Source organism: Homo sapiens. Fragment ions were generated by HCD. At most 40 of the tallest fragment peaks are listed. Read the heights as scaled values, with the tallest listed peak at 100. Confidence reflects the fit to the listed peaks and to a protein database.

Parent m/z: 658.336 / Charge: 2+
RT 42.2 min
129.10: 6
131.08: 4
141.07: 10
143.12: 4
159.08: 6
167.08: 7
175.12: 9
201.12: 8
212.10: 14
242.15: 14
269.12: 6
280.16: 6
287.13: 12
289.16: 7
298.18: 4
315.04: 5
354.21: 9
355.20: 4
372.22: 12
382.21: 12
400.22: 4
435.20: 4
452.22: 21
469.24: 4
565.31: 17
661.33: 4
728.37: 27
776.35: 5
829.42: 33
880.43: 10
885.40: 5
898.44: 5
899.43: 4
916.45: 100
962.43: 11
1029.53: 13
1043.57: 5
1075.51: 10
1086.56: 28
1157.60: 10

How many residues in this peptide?
It has 12 residues.

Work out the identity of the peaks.
131.08 a2, 141.07 b2-H2O, 159.08 b2, 175.12 y1, 201.12 int. LS, 212.10 b3-H2O, 242.15 int. AGL, 269.12 b4-H2O, 287.13 b4, 289.16 y2, 372.22 a5, 382.21 b5-H2O, 400.22 b5, 435.20 y3-NH3, 452.22 y3, 469.24 b6-H2O, 565.31 y4, 728.37 y5, 829.42 y6, 898.44 y7-H2O, 899.43 y7-NH3, 916.45 y7, 1029.53 y8, 1086.56 y9, 1157.60 y10

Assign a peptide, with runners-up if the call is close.
GTAGLSTYLYNR (confidence 99%)

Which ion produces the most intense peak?
For m/z 916.45, the assignment is y7: the last 7 residues (STYLYNR), charge 1+.

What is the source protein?
Intercellular adhesion molecule 1 (ICAM1, P05362), residues 494 to 505.

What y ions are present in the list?
y1, y2, y3, y4, y5, y6, y7, y8, y9 and y10.

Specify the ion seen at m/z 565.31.
That peak, m/z 565.31, is y4: the last 4 residues (LYNR), charge 1+.